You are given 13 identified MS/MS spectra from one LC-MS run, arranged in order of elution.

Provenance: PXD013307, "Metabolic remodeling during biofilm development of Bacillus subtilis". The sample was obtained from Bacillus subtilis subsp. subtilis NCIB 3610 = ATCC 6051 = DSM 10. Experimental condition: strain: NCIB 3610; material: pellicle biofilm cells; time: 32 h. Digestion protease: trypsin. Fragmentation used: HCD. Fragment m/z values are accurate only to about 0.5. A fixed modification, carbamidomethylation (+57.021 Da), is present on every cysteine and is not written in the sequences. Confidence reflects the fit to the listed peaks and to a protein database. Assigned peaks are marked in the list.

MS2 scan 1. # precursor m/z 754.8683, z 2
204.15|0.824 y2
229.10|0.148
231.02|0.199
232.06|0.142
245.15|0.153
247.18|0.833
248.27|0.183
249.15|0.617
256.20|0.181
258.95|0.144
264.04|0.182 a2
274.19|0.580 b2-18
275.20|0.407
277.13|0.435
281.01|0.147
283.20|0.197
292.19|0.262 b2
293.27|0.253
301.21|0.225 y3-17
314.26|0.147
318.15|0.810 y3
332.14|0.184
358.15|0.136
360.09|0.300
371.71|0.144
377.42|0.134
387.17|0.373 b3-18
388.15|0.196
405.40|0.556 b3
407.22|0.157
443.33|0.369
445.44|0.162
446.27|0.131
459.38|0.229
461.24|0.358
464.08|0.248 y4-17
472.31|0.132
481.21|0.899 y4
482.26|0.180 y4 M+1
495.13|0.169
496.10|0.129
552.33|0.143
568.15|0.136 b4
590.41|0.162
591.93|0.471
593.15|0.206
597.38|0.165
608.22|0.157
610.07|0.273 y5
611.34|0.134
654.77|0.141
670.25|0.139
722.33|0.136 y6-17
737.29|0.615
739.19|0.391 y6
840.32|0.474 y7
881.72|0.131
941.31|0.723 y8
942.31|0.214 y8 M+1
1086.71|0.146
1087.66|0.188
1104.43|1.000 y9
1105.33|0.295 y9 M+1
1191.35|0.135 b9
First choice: KYLYTTEEYNGK
How sure: 99%
Backbone bonds with an ion: 9 of 11
Precursor neutral mass: 1507.722 Da

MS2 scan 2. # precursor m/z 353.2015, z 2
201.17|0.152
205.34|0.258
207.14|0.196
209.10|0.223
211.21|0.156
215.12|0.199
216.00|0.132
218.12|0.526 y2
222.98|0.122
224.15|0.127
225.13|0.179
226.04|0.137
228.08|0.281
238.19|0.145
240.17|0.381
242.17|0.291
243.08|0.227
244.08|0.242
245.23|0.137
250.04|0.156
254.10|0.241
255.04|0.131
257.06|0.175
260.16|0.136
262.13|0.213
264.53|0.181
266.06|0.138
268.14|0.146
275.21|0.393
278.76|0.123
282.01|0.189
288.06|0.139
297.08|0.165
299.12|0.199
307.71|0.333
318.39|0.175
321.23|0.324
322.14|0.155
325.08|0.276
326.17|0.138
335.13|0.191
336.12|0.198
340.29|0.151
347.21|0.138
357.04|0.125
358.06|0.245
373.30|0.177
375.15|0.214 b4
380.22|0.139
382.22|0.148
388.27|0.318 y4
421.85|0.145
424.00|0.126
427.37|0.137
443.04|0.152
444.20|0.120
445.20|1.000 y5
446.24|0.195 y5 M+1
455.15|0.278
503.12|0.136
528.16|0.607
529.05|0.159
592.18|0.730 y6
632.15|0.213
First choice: LM(ox)GGLAK
How sure: 95%
Backbone bonds with an ion: 5 of 6
Precursor neutral mass: 704.388 Da

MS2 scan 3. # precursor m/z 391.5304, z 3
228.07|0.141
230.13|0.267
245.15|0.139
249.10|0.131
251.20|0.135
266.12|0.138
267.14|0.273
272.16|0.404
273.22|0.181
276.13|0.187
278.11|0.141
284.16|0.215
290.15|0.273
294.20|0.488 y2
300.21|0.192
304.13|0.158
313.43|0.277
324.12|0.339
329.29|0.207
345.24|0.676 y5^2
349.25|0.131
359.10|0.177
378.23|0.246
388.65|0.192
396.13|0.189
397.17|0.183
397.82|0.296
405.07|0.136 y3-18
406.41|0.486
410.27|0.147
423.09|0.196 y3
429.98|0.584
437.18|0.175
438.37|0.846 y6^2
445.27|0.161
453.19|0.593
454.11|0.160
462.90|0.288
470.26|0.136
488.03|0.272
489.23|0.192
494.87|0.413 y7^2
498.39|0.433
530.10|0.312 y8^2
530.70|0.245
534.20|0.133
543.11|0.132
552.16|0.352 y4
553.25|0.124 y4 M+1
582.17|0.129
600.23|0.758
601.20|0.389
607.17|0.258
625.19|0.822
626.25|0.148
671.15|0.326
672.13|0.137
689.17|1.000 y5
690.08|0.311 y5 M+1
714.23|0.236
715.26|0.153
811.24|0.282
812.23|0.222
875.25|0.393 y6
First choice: LALWHEEM(ox)K
How sure: 99%
Backbone bonds with an ion: 7 of 8
Precursor neutral mass: 1171.569 Da

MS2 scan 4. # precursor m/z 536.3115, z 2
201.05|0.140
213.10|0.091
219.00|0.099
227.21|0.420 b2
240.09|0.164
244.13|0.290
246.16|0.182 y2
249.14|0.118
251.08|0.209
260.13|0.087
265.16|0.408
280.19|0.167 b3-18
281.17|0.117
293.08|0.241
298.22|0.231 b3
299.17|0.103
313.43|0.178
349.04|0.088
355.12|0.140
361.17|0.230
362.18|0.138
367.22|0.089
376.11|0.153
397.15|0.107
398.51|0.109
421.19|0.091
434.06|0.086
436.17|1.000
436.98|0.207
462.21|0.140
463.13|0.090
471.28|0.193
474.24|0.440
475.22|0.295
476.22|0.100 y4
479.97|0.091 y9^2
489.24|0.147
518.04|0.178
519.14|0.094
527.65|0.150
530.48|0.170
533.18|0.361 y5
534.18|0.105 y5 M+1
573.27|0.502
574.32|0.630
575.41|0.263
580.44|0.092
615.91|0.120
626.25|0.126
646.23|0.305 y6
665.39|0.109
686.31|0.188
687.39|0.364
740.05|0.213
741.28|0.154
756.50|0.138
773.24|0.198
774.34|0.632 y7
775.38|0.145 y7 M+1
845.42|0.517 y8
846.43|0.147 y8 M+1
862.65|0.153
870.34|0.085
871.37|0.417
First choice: LLAQLGETAR
How sure: 99%
Backbone bonds with an ion: 7 of 9
Precursor neutral mass: 1070.608 Da

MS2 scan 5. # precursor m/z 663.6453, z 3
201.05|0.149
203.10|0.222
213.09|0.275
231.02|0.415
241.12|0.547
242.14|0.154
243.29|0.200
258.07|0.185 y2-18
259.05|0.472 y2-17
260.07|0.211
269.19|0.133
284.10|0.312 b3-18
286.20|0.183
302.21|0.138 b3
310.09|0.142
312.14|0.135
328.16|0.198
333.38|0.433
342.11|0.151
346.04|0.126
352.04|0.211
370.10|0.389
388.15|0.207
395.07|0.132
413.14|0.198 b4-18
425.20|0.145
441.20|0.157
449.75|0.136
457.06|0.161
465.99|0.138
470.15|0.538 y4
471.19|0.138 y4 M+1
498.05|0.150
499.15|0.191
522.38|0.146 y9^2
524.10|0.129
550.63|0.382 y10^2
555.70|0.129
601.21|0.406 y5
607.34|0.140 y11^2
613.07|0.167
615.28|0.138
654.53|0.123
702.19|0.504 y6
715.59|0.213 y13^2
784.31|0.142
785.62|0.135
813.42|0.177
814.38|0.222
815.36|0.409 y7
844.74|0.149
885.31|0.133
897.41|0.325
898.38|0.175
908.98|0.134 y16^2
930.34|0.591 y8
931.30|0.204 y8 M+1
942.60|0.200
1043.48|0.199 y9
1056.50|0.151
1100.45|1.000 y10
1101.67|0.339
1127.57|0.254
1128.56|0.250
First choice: ATEEEESLGLDLTMHGEK
How sure: 99%
Backbone bonds with an ion: 11 of 17
Precursor neutral mass: 1987.914 Da

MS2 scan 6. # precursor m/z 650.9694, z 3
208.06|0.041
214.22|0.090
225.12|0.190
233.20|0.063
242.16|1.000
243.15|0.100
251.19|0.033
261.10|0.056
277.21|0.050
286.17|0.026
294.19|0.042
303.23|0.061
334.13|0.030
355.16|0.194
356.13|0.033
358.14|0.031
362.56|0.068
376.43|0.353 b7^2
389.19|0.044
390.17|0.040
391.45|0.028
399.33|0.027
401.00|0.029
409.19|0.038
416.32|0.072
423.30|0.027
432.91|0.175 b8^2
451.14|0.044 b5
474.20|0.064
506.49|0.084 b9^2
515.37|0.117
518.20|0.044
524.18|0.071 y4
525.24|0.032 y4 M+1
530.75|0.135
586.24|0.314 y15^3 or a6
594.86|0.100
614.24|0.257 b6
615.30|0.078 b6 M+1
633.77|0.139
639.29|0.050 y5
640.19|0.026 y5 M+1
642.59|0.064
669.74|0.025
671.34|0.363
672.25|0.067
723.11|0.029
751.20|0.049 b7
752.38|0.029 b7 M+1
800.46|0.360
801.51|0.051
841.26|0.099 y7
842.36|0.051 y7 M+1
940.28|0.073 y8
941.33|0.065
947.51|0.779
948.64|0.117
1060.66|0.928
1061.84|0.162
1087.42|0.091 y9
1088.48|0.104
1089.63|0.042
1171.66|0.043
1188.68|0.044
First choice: HGNAAYHLFVSDDAFMR
How sure: 90%
Backbone bonds with an ion: 8 of 16
Precursor neutral mass: 1949.886 Da

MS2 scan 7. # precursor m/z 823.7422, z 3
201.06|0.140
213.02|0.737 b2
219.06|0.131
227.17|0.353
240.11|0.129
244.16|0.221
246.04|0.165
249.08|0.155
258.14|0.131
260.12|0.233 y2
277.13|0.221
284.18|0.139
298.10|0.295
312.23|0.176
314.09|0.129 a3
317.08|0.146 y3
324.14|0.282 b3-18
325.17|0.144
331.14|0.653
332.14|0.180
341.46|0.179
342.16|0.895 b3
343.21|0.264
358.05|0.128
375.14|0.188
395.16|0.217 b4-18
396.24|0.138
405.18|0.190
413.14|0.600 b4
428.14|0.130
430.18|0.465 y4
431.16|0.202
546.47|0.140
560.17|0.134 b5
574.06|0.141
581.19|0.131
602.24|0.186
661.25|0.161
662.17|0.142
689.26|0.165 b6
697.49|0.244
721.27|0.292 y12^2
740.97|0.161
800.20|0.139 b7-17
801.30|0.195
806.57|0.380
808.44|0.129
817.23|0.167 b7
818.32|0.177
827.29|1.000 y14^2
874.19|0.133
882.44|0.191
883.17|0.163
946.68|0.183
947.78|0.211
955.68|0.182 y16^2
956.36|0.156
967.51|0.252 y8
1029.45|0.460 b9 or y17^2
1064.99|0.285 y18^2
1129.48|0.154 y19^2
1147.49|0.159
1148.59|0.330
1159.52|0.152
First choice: DPEAFEQPDVFNIHREDLGIK
How sure: 99%
Backbone bonds with an ion: 11 of 20
Precursor neutral mass: 2468.205 Da

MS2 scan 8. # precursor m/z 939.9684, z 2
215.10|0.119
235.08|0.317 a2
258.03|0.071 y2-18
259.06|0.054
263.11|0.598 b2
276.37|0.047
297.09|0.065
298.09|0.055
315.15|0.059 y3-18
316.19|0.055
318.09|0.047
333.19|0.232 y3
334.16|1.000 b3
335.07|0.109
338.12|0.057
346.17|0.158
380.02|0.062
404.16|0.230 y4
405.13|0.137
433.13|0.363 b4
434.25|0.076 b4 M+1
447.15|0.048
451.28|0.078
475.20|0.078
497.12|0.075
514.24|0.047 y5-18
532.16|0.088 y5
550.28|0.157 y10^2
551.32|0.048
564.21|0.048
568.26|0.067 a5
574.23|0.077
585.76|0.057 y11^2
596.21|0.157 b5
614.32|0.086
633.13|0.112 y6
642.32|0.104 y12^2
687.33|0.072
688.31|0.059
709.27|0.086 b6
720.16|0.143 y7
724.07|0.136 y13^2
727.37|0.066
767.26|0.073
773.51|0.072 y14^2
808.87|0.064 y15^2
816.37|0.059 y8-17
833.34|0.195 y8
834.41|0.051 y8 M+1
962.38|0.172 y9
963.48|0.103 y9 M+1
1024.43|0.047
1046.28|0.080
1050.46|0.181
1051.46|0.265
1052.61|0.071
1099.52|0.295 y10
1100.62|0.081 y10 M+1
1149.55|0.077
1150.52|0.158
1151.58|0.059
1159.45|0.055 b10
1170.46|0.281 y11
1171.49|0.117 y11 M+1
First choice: DFAVYLAHELSTQAGEK
How sure: 99%
Backbone bonds with an ion: 13 of 16
Precursor neutral mass: 1877.922 Da

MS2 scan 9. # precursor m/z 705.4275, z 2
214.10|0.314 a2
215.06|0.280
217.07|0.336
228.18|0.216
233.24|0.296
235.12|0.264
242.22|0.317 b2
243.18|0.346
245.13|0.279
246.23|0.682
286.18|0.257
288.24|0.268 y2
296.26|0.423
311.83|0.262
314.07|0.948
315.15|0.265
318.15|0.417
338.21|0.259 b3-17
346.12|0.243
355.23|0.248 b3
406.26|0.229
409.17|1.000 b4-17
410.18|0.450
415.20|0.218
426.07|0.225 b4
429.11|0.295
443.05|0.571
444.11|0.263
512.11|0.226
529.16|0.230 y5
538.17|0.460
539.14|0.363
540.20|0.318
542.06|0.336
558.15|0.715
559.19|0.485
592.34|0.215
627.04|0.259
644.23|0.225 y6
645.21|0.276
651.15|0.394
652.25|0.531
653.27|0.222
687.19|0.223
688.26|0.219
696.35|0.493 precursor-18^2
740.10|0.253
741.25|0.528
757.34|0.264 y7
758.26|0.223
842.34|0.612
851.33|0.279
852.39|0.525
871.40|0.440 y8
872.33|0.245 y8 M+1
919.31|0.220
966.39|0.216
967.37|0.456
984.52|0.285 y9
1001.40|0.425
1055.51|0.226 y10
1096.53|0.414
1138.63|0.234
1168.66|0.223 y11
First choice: QLLALNIDGALLR
How sure: 99%
Backbone bonds with an ion: 8 of 12
Precursor neutral mass: 1408.840 Da

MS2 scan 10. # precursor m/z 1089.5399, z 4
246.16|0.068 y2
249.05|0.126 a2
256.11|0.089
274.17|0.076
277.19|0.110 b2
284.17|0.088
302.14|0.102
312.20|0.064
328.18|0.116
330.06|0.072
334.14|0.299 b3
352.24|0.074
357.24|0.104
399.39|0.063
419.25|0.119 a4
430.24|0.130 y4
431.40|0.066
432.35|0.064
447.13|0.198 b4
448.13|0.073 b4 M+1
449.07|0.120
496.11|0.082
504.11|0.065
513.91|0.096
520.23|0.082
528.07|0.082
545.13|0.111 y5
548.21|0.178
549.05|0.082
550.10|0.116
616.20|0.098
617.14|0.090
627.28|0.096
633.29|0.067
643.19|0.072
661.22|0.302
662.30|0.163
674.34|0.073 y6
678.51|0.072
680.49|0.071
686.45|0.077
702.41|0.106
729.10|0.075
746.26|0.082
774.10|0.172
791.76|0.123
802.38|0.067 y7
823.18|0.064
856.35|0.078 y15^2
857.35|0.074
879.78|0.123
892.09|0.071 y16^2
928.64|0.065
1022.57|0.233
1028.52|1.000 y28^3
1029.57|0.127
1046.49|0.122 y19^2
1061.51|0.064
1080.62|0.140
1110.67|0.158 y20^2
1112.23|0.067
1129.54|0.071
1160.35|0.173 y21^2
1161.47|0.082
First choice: YIGIMMNFFGVPSFDGIFVEGHNAEPDKAQQIKEDAIAR
How sure: 99%
Backbone bonds with an ion: 14 of 38
Precursor neutral mass: 4354.130 Da

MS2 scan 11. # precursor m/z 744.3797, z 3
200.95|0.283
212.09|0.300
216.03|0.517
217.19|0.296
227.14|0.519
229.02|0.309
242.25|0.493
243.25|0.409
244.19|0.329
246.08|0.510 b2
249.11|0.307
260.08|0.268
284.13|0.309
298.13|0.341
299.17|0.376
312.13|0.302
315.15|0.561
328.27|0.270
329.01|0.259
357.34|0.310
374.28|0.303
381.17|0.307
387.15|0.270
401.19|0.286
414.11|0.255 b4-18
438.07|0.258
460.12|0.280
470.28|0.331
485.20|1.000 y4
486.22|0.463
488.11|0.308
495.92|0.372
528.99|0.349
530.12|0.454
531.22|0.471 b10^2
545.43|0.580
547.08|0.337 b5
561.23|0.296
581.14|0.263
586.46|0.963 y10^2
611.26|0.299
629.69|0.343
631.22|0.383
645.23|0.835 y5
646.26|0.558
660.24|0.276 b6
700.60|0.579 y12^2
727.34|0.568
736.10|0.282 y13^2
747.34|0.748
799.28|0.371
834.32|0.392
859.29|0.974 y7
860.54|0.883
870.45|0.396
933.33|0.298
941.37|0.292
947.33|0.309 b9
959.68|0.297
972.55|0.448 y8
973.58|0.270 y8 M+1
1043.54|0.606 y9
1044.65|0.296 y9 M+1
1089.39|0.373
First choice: MNSVDLTADLQALLTCPNVR
How sure: 99%
Backbone bonds with an ion: 12 of 19
Precursor neutral mass: 2230.117 Da

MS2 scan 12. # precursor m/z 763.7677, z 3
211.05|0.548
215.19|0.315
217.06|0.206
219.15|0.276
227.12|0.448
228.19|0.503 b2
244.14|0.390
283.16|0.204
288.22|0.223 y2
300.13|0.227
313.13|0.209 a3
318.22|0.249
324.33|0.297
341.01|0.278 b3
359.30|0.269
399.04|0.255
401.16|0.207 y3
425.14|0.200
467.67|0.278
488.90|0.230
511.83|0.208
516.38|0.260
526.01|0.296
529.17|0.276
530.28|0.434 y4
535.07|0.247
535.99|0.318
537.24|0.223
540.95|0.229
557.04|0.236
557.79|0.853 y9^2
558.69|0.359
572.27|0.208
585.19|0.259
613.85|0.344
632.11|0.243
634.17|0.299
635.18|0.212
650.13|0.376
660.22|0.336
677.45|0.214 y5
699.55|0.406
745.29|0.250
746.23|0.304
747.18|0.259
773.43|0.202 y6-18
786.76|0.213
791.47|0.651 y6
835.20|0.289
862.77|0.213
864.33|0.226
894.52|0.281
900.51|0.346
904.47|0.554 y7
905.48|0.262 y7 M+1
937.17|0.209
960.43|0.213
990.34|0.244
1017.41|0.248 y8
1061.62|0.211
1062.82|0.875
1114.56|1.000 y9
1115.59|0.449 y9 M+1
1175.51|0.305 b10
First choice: LNLSDKDLYIPLINFELLR
How sure: 99%
Backbone bonds with an ion: 10 of 18
Precursor neutral mass: 2288.281 Da

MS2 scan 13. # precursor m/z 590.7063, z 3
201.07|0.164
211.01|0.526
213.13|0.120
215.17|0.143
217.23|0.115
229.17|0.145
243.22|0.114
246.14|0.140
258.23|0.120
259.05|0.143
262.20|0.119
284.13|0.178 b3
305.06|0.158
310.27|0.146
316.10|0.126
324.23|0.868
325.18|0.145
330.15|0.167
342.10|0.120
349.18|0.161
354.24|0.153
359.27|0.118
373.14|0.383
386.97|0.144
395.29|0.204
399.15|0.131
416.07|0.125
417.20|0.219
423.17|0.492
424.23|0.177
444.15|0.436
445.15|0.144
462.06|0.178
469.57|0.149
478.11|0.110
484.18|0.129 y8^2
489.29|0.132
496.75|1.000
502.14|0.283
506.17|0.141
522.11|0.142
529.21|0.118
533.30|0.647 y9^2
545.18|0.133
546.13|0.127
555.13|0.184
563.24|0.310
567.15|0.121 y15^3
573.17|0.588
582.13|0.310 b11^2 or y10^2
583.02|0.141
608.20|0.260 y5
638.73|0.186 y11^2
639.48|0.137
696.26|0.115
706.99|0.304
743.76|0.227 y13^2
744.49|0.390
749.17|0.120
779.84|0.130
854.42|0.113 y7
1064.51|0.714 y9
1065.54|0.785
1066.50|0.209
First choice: AIVPLLVPLFVSAFKR
How sure: 99%
Backbone bonds with an ion: 7 of 15
Precursor neutral mass: 1769.097 Da